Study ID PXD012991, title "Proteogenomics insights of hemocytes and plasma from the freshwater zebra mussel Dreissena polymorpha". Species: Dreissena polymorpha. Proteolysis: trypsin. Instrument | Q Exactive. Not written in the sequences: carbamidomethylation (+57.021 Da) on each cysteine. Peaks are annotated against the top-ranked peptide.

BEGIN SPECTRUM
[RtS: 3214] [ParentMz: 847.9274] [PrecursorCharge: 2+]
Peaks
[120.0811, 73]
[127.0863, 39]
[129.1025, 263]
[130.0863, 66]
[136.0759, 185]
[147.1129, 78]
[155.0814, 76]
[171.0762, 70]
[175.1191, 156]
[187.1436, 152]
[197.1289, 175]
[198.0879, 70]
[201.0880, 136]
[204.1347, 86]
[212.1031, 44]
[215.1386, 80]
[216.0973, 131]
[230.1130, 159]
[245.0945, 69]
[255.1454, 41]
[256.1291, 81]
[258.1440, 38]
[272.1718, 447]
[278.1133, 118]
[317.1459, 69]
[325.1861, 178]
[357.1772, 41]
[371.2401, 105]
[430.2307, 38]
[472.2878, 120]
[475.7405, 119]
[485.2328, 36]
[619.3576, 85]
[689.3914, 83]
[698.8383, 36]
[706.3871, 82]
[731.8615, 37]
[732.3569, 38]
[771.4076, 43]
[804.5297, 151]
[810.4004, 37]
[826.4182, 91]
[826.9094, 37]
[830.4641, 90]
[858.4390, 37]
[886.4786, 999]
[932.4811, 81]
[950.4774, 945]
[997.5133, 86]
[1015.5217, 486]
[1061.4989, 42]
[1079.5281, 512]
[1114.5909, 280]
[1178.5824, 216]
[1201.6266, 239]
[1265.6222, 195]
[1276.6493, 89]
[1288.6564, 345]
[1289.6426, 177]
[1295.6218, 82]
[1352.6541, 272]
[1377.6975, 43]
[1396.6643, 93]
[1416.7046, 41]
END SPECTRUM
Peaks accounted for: {"y8-CH4SO": 886.4786, "y8": 950.4774, "y9": 1079.5281, "y9-CH4SO": 1015.5217, "y2": 272.1718, "y12-CH4SO": 1288.6564, "y10-CH4SO": 1114.5909, "y12": 1352.6541, "y11-CH4SO": 1201.6266, "y10": 1178.5824, "y11": 1265.6222, "b3-H2O": 325.1861, "b2-H2O": 197.1289, "internal-TQ": 230.1130, "y1": 175.1191, "a2": 187.1436, "internal-QS": 216.0973, "y4": 472.2878, "y8++": 475.7405, "y3": 371.2401, "y5": 619.3576, "y6": 706.3871, "b2": 215.1386, "Imm-F": 120.0811, "internal-QS-H2O": 198.0879, "internal-TQS": 317.1459, "internal-PM(+15.99)": 245.0945, "internal-TQ-H2O": 212.1031, "y9-H2O": 1061.4989, "y13-CH4SO": 1416.7046, "y2-NH3": 255.1454, "b4": 430.2307, "y13-H2O++ isotope": 732.3569, "y13-H2O++": 731.8615}
Candidates, best first:
1. LTQSSVEPM(+15.99)SFTVPR: 99%
PTMs: oxidation on M9; Molecular formula: C73H119N19O25S; Monoisotopic mass: 1693.8345 Da; Backbone bonds with an ion: 12 of 14; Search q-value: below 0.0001; Residues whose order the peaks leave open: L1-T2, P8-M9